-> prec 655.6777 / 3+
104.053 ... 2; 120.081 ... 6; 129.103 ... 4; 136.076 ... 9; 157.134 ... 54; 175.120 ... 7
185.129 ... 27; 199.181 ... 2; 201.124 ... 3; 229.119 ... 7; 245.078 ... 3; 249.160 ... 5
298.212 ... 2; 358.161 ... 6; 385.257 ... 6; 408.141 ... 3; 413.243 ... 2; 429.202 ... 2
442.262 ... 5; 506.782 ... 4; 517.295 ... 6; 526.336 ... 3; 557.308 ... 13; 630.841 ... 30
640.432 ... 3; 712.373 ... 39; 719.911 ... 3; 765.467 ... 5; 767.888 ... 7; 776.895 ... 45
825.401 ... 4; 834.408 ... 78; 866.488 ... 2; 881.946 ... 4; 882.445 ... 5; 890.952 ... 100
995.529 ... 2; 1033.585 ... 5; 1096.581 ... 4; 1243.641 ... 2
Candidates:
1. AILDEYFTENEVRPIR (prob. 99%)
Calculated mass: 1964.0003 Da
Mass error: +5.6 ppm
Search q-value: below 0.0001
From protein: HesB-like domain (Dvul_1687, A0A0H3A998)
Position in protein: 10-25
Organism: Nitratidesulfovibrio vulgaris
Marked peaks: y14++ at 890.952 | y13++ at 834.408 | a2 at 157.134 | y12++ at 776.895 | y11++ at 712.373 | y10++ at 630.841 | b2 at 185.129 | y9++ at 557.308 | Imm-Y at 136.076 | y12-H2O++ at 767.888 | y1 at 175.120 | internal-LD at 229.119 | y3 at 385.257 | internal-LDE at 358.161 | Imm-F at 120.081 | y7++ at 442.262 | y14-NH3++ at 882.445 | y8++ at 506.782 | y9-NH3 at 1096.581 | y14-H2O++ at 881.946 | y13-H2O++ at 825.401 | internal-LD-CO at 201.124 | internal-DE at 245.078 | y5 at 640.432 | internal-DEY at 408.141 | y10-NH3 at 1243.641 | y8-NH3 at 995.529 | y7-NH3 at 866.488 | b3 at 298.212 | b4 at 413.243

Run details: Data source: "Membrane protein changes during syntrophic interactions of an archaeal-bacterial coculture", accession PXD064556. The study covers Nitratidesulfovibrio vulgaris str. Hildenborough and Methanococcus maripaludis S2. Conditions of this sample: material: whole cells; medium: CCMA medium, anaerobic, 37 °C; time: stationary phase. Digestion of the proteins employed trypsin. Precursors were fragmented using HCD; instrument: Orbitrap Exploris 480.